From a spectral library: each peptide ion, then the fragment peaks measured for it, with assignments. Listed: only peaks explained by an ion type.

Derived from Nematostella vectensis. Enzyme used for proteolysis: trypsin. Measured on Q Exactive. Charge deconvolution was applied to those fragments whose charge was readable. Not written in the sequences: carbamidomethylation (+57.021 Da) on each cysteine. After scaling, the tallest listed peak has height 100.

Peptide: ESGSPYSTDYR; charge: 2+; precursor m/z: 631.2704
102.055 ... 5 a(1)
117.066 ... 18 internal-SG-28
136.076 ... 2 Y immonium
145.061 ... 6 internal-SG
175.119 ... 12 y(1)
189.087 ... 6 a(2)
199.071 ... 8 b(2)-18
217.082 ... 5 b(2)
233.129 ... 14 internal-PY-28
256.093 ... 4 b(3)-18
261.123 ... 4 internal-PY
274.104 ... 3 b(3)
338.182 ... 41 y(2)
343.124 ... 11 b(4)-18
348.157 ... 2 internal-SPY
361.136 ... 3 b(4)
554.256 ... 6 y(4)
564.231 ... 4 internal-PYSTD
641.288 ... 27 y(5)
804.351 ... 14 y(6)
883.396 ... 4 y(7)-18
901.404 ... 100 y(7)
1027.449 ... 2 y(9)-18
1045.450 ... 8 y(9)
Est. probability: 99%

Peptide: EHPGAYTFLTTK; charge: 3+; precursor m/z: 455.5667
102.056 ... 6 a(1)
110.072 ... 15 H immonium
120.081 ... 49 F immonium
129.102 ... 94 y(1)-18
130.086 ... 20 y(1)-17
136.076 ... 100 Y immonium
147.113 ... 26 y(1)
226.119 ... 10 internal-PGA
248.160 ... 17 y(2)
249.099 ... 19 b(2)-18
267.108 ... 20 b(2)
292.128 ... 10 internal-GAY
349.208 ... 23 y(3)
389.180 ... 6 internal-PGAY
462.293 ... 21 y(4)
474.208 ... 7 b(5)-18
492.220 ... 15 b(5)
609.360 ... 23 y(5)
655.280 ... 13 b(6)
710.405 ... 7 y(6)
1080.562 ... 6 y(10)-18
Est. probability: 99%

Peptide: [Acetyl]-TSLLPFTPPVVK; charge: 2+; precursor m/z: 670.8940
120.081 ... 35 F immonium
129.102 ... 14 y(1)-18
130.086 ... 2 y(1)-17
147.113 ... 8 y(1)
173.128 ... 5 internal-SL-28
197.128 ... 5 internal-PV
199.180 ... 2 internal-LL-28
201.123 ... 9 internal-SL
211.143 ... 2 internal-LP
213.087 ... 16 b(2)-18
217.133 ... 5 internal-PF-28
227.175 ... 5 internal-LL
229.154 ... 8 y(2)-17
231.098 ... 9 b(2)
245.129 ... 6 internal-PF
294.182 ... 4 internal-PPV
316.186 ... 22 a(3)
326.170 ... 43 b(3)-18
344.181 ... 55 b(3)
393.249 ... 6 internal-PPVV
457.263 ... 5 b(4)
539.354 ... 43 y(5)
640.410 ... 11 y(6)
787.468 ... 3 y(7)
884.523 ... 100 y(8)
Est. probability: 99%

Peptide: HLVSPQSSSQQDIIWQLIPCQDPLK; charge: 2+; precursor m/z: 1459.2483
223.155 ... 3 a(2)
251.150 ... 8 b(2)
332.208 ... 6 b(3)-18
350.218 ... 4 b(3)
357.249 ... 17 y(3)
419.238 ... 3 b(4)-18
437.251 ... 4 b(4)
472.277 ... 3 y(4)
501.175 ... 9 internal-PCQD
600.330 ... 1 y(5)
662.361 ... 2 b(6)
711.313 ... 3 internal-PCQDPL
749.394 ... 1 b(7)
760.367 ... 2 y(6)
839.406 ... 2 y(7)-18
857.417 ... 90 y(7)
970.504 ... 11 y(8)
1051.514 ... 2 b(10)
1083.586 ... 9 y(9)
1179.573 ... 3 b(11)
1194.628 ... 2 y(10)-17
1211.643 ... 4 y(10)
1294.599 ... 5 b(12)
1397.723 ... 13 y(11)
1407.683 ... 10 b(13)
1450.241 ... 1 p-18^2
1450.723 ... 3 p-17^2
1510.811 ... 3 y(12)
1520.768 ... 12 b(14)
1623.887 ... 1 y(13)
1706.839 ... 3 b(15)
1738.916 ... 1 y(14)
1834.912 ... 7 b(16)
1948.003 ... 4 b(17)
2043.063 ... 3 b(18)-18
2061.084 ... 15 b(18)
2481.241 ... 2 y(21)
2561.241 ... 3 b(22)
2917.482 ... 100 p
Est. probability: 99%